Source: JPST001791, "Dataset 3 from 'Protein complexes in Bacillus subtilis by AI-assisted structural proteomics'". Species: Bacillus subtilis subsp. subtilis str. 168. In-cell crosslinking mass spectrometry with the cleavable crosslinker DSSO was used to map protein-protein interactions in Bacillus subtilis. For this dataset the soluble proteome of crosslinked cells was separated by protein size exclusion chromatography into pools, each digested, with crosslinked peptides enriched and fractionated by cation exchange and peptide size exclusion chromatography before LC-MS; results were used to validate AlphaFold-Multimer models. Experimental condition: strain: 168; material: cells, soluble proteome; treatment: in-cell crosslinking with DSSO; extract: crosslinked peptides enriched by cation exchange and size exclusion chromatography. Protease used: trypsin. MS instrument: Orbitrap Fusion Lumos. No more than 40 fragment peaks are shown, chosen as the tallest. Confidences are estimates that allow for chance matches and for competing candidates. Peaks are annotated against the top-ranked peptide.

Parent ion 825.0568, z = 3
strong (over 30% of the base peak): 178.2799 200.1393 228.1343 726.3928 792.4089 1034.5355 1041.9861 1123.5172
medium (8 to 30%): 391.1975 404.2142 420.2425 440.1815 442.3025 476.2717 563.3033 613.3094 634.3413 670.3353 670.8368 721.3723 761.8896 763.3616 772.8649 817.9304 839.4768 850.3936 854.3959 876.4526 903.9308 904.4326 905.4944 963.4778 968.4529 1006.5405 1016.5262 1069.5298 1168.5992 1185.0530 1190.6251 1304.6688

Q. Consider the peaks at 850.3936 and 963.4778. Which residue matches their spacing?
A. Observed 113.0842, residue mass 113.0841, matched to leucine or isoleucine (L/I).

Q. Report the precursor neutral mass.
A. Evaluating 3 × (m/z − 1.00728) gives 2472.149 Da.

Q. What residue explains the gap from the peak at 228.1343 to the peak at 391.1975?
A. It works out to 163.0632, which fits tyrosine (Y) (residue mass 163.0633).

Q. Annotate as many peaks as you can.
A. y4 (404.2142), y7 (763.3616), y8 (850.3936), y9 (963.4778), y14++ (772.8649), y15++ (854.3959), y16++ (903.9308), y17++ (968.4529), y18++ (1041.9861), y19++ (1123.5172), b2 (228.1343), b3 (391.1975), b15++ (904.4326), a2 (200.1393), YFE internal (440.1815)

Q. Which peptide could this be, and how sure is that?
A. NIYFEVYTDDHLLSPFDGEAK
Est. probability: 99%